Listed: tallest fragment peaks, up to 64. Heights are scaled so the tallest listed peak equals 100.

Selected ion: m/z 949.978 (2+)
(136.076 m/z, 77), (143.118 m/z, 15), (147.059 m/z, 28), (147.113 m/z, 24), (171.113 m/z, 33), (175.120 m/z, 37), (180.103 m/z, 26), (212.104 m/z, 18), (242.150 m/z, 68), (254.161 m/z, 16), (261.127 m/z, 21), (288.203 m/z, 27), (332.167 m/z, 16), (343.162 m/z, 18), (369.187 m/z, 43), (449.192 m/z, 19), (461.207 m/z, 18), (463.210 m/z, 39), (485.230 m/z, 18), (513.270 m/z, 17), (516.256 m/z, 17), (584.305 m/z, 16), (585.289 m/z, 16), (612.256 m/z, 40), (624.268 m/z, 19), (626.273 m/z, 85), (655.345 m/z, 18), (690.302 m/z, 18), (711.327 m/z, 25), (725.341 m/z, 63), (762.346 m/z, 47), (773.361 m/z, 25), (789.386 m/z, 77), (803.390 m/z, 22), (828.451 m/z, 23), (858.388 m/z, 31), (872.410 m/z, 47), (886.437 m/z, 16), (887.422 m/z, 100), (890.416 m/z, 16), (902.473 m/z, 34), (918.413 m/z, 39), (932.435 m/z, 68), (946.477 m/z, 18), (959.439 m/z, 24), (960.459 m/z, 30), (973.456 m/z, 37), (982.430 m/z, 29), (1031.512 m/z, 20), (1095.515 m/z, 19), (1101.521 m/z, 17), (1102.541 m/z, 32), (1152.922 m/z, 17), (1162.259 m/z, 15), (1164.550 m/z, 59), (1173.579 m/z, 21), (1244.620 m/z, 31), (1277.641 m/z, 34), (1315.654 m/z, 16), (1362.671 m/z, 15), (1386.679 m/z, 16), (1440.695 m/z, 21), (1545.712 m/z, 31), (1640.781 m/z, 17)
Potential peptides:
* VAAAEAAAAAAAAEEAAAAAEK, strong, 90%
Modified residues: none | Formula: C79H131N23O31 | Calculated mass: 1897.9381 Da | Intensity explained: 24% | Bond coverage: 10 of 21 | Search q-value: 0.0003 | From protein: Uncharacterized protein (Esi_0013_0076, D8LE85) | Residues: 255-276 | Protein's organism: Ectocarpus siliculosus | Order not fixed by the main ion series: V1-A2, A4-A6, A13-E21
Peak identities: b3 = 242.150, y9-NH3 = 872.410, b2 = 171.113, y12 = 1102.541, y14 = 1244.620, y10 = 960.459, y1 = 147.113, y13 = 1173.579, y17-NH3 = 1440.695, y11 = 1031.512, b8 = 655.345, internal AAAE = 343.162, b6 = 513.270, y11++ = 516.256, y19-NH3 = 1640.781, y15 = 1315.654, b7 = 584.305, y16 = 1386.679, a2 = 143.118

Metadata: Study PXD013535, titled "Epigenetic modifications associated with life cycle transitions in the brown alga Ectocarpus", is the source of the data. The sample material stems from Ectocarpus siliculosus. Experimental condition: strain: Ec32; material: histones from isolated nuclei; extract: acid-extracted histones, SDS-PAGE gel band, protease digest. The digesting enzyme was trypsin. Peptides were fragmented with HCD and the spectra were recorded on Q Exactive HF-X.